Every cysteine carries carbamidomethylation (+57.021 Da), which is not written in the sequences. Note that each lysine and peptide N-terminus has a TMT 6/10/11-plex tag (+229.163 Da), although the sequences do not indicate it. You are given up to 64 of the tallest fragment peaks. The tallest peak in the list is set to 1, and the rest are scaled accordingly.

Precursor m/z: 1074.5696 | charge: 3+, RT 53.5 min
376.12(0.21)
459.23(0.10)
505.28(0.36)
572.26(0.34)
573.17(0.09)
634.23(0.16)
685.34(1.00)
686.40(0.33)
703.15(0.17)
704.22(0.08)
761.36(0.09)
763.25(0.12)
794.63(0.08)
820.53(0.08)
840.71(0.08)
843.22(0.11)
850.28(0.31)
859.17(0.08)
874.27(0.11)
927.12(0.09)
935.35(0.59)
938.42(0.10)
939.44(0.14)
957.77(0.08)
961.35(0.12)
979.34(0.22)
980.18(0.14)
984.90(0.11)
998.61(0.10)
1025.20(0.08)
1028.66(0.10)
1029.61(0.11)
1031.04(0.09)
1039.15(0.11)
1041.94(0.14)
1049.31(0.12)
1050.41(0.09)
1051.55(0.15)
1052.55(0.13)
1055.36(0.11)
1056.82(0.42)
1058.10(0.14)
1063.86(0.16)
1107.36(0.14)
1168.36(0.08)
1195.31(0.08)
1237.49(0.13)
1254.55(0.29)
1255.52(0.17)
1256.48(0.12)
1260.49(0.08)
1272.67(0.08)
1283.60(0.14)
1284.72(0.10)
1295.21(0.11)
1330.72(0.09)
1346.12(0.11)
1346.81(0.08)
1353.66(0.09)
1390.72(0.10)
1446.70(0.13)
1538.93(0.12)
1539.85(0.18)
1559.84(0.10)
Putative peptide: ASAILPGVLGSETLSNEVFQESEEEK, 99%
Molecular formula: C135[13C]8H231N31[15N]2O50; Theoretical neutral mass: 3220.6757 Da; Error: +3.5 ppm; Backbone bonds with an ion: 15 of 25; Source protein: Protein Niban 1 (NIBAN1, Q9BZQ8); Order not fixed by the main ion series: A1-A3, P6-V8, G10-L14, S15-E17
Peak assignments: y_1 at 376.12, y_2 at 505.28, y_3 at 634.23, y_4 at 763.25, y_5 at 850.28, y_6 at 979.34, y_7 at 1107.36, y_8 at 1254.55, y_9 at 1353.66, b_3 at 459.23, b_4 at 572.26, b_5 at 685.34, b_8 at 938.42, b_9 at 1051.55, b_14 at 1538.93, b_17 2+ at 935.35, b_18 2+ at 984.90, b_19 2+ at 1058.10, y_6-H2O at 961.35, y_8-NH3 at 1237.49, b_4 iso1 at 573.17, b_5 iso1 at 686.40, y_6 iso1 at 980.18, y_8 iso1 at 1255.52

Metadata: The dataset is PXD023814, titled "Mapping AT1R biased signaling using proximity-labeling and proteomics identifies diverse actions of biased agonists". Sampled organism(s): Homo sapiens. Recorded for this sample: material: cells (streptavidin-enriched proximity-labeled proteins); genotype: doxycycline-inducible AT1R-APEX overexpression; extract: biotin-streptavidin enrichment; method: TMT multiplexed labeling, Orbitrap. The peptides come from proteins digested with trypsin. Fragmentation technique: CID. Fragment masses are of low resolution, good to about 0.5 m/z.